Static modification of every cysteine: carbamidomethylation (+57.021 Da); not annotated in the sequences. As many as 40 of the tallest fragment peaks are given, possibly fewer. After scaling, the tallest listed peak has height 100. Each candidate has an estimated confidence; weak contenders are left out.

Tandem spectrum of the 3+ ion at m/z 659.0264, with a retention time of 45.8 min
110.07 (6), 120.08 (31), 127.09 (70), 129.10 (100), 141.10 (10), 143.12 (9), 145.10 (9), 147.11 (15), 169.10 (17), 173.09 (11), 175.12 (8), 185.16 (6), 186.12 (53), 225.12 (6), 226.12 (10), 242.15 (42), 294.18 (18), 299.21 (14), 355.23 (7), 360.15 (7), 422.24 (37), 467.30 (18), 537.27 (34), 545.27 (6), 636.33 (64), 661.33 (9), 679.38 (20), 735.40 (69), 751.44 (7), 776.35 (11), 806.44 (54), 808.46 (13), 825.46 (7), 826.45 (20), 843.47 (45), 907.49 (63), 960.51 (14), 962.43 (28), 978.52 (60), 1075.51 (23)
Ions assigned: y1 = 147.11 | y2 = 294.18 | y4 = 422.24 | y5 = 537.27 | y6 = 636.33 | y7 = 735.40 | y8 = 806.44 | y9 = 907.49 | y10 = 978.52 | b3 = 299.21 | b5 = 467.30 | b7 = 679.38 | b8 = 826.45 | y1-H2O = 129.10 | y10-H2O = 960.51 | b3-H2O++ = 141.10 | a2 = 143.12 | internal AT-CO = 145.10 | internal PA = 169.10 | internal AT = 173.09 | internal GK = 186.12 | internal PDF = 360.15 | imm(F) = 120.08
Leading candidate: IGKPAPDFK(carb)ATAVVDGAFK (99%)
Theoretical neutral mass: 1974.0575 Da | Matched intensity: 71% | Backbone bonds with an ion: 13 of 18 | Protein match: Peroxiredoxin-2 (PRDX2, P32119)

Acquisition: The sample is from Homo sapiens. Sample details: clinical group: histologically normal; time: adult; material: CD4+ T cells; extract: SDS-PAGE gel protein fractionation; method: gel fractionation, LTQ Orbitrap Velos; fraction: 14. Peptides were generated by digestion with trypsin. The method of fragmentation was HCD.